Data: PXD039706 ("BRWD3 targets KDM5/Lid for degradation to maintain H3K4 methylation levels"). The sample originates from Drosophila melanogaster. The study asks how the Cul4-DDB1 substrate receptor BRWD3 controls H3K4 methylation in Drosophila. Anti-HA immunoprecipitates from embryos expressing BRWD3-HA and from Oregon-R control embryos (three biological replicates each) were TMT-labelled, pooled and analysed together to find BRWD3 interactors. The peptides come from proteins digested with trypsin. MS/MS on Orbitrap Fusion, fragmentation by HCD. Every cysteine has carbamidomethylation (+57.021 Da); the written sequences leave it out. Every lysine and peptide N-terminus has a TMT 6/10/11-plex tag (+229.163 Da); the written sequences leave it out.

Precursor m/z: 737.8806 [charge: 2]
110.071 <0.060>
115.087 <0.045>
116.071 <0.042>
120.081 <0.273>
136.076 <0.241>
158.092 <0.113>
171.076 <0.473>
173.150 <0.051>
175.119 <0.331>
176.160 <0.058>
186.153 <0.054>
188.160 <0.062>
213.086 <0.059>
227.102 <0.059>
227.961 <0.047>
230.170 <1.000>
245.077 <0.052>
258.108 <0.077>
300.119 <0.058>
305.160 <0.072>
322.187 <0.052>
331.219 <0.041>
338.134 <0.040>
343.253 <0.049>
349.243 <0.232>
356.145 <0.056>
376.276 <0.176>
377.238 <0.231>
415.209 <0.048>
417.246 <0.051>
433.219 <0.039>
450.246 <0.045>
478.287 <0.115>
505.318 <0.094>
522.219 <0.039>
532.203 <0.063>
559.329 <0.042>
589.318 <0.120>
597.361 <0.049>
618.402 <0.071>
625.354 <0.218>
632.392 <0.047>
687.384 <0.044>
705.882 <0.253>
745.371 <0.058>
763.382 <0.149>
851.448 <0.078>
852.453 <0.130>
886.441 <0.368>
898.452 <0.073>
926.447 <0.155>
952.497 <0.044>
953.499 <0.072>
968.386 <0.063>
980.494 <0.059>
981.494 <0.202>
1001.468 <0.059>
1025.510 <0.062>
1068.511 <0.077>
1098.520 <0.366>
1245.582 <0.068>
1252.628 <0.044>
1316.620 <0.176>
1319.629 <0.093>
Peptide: FPDSSYVQFR
Confidence: almost certain
PTMs: only the fixed ones
Molecular formula: C66[13C]4H100N15[15N]O19
Precursor error: +0.8 ppm
Intensity explained: 53%
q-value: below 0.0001
Fragment assignments: 175.119 y1, 322.187 y2, 450.246 y3, 886.441 y7, 1001.468 y8, 1098.520 y9, 377.238 b1, 589.318 b3, 763.382 b5, 926.447 b6, 1025.510 b7, 158.092 y1-17, 305.160 y2-17, 433.219 y3-17, 745.371 b5-18, 349.243 a1, 898.452 a6, 300.119 int PDS, 338.134 int SSY, 120.081 imm(F), 136.076 imm(Y), 230.170 cleaved tag